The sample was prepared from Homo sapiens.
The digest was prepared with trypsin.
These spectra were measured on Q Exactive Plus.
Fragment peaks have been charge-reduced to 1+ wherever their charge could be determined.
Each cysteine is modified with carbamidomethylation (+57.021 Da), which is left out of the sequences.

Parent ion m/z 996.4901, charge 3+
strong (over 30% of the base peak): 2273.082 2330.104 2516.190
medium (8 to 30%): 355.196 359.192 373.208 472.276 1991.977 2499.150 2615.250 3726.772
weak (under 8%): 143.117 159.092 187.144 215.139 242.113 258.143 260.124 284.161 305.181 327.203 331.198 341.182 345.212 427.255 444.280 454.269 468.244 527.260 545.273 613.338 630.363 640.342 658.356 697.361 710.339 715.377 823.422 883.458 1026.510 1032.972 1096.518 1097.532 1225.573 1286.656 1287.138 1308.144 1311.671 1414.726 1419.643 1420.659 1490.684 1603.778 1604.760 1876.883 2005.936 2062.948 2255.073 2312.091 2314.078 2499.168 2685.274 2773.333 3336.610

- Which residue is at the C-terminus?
  Lysine (K)

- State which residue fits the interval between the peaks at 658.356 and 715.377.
  Peak-to-peak difference 57.021; matches glycine (G), residue mass 57.021.

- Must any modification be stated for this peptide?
  No reportable modification.

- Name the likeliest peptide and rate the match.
  ITSAVWGPLGECIIAGHESGELNQYSAK (99%)

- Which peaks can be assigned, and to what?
  159.092  W immonium
187.144  a2+
215.139  b2+
242.113  int(TSA-H2O)
258.143  int(SAV)
260.124  int(TSA)
284.161  b3-H2O+
305.181  y3+
345.212  a4+
355.196  b4-H2O+
359.192  int(TSAV)
373.208  b4+
444.280  a5+
454.269  b5-H2O+
468.244  y4+
472.276  b5+
630.363  a6+
640.342  b6-H2O+
658.356  b6+
697.361  b7-H2O+
710.339  y6+
715.377  b7+
823.422  y7+
1096.518  y10+
1225.573  y11+
1419.643  y13+
1490.684  y14+
1603.778  y15+
1876.883  y17+
2005.936  y18+
2062.948  y19+
2255.073  y21-H2O+
2273.082  y21+
2312.091  y22-H2O+
2330.104  y22+
2499.168  y23-NH3+
2516.190  y23+
2615.250  y24+
2773.333  y26+